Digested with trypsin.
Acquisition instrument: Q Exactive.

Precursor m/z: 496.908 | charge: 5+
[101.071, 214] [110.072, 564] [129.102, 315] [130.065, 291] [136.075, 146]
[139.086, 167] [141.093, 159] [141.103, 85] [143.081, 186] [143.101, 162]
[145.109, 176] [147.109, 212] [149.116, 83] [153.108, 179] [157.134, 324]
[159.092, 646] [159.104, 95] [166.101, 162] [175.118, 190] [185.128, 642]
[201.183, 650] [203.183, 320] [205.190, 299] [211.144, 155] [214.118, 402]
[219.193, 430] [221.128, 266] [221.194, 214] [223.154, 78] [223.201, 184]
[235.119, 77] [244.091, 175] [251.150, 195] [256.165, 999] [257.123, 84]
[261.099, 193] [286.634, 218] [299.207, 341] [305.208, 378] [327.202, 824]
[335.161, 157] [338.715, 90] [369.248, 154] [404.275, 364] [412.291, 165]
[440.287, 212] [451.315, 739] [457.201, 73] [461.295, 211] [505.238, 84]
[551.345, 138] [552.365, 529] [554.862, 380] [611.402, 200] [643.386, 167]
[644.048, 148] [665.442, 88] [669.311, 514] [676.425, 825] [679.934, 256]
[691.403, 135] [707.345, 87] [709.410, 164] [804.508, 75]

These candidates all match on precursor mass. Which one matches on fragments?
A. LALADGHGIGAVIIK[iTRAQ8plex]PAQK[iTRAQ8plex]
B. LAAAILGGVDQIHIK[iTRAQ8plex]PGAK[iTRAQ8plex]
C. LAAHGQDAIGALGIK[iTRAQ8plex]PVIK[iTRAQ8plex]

B = LAAAILGGVDQIHIK[iTRAQ8plex]PGAK[iTRAQ8plex]. The b and y ions that match come to 3 for A, 11 for B and 3 for C.

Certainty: confident, 99%
Assignments: b3 at 256.165, y4 at 676.425, b4 at 327.202, y1 at 451.315, b2 at 185.128, imm(H) at 110.072, internal AAA at 214.118, y5^2 at 554.862, a4 at 299.207, a2 at 157.134, y7^2 at 679.934, imm(Q) at 101.071, b5 at 440.287, y6^2 at 611.402, y13^3 at 643.386, a5 at 412.291, internal AAIL at 369.248, y4^2 at 338.715